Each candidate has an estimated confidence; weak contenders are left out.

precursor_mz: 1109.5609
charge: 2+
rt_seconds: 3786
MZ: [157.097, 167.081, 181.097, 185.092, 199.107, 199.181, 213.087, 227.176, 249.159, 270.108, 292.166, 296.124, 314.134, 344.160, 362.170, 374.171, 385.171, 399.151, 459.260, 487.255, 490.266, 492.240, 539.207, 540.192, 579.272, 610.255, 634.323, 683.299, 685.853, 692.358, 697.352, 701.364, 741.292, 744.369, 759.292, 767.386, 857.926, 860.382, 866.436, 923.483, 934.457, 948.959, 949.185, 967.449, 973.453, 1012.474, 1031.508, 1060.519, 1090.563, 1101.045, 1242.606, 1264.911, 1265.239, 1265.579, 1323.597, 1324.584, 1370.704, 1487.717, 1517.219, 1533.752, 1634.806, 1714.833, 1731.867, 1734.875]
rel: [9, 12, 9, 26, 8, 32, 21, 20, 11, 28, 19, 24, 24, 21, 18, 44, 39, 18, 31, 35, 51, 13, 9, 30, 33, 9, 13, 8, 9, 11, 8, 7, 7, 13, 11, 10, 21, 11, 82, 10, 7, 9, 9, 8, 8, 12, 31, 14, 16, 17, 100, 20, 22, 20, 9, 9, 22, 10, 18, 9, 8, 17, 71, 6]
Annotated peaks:
- 1242.606: y12
- 866.436: y16^2+
- 1731.867: y16
- 490.266: internal PTYK
- 374.171: b3
- 487.255: b4
- 579.272: y6
- 1031.508: y10
- 459.260: a4
- 1370.704: y13
- 344.160: internal PTY-18
- 857.926: y16-17^2+
- 292.166: internal YK
- 362.170: internal PTY
- 1101.045: precursor-17^2+
- 1714.833: y16-17
- 634.323: b11-17^2+
- 492.240: y5
- 692.358: y7
- 767.386: y14^2+
- 685.853: y13^2+
- 181.097: internal PT-18
- 1533.752: y14
- 199.107: internal PT
- 1634.806: y15
- 934.457: y9
- 701.364: internal PTYKPN
Peptide call: (-17.03)-QVYIPTYKPNPNQISSSNGK
Reliability: 0.99
Close rivals: none close
Formula: C99H152N26O32
Calculated monoisotopic mass: 2217.1066 Da
Precursor mass error: +0.3 ppm
Intensity explained: 56%
Backbone bonds with an ion: 11 of 19
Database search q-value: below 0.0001
From protein: Metastasis-associated protein MTA3 (Mta3, Q924K8)
Taxon: Mus musculus
Observed mass: 2217.107 Da
Order not fixed by the main ion series: Q1-Y3, P9-N10, N12-Q13, S16-K20

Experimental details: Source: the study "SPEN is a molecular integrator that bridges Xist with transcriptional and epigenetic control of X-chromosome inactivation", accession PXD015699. Species: Mus musculus. Sample details: material: nuclear extract; extract: GFP-trap immunoprecipitate. Proteolytic enzyme: trypsin. Instrument: Q Exactive HF-X; fragmentation: HCD.